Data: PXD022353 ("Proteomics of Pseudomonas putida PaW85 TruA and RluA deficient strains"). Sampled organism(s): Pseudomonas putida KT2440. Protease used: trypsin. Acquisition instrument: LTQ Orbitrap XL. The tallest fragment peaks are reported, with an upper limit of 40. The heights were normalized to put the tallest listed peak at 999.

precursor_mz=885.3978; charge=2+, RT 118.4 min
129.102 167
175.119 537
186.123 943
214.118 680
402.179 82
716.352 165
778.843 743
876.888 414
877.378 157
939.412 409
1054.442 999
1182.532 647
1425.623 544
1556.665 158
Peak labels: 175.119 (y1); 186.123 (a2); 214.118 (b2); 402.179 (b4); 716.352 (b6); 778.843 (y13++); 876.888 (prec-NH3++); 939.412 (y8); 1054.442 (y9); 1182.532 (y10); 1425.623 (y12); 1556.665 (y13)
Best match: NVMGWKDANSTEFDR
Reliability: 0.99
Close rivals: none
Modified residues: none
Monoisotopic mass: 1768.7839 Da
Error: -1.6 ppm
Bonds covered: 7 of 14
Protein: CTP synthase (pyrG, Q88MG1)
Location: 391-405
Organism: Pseudomonas putida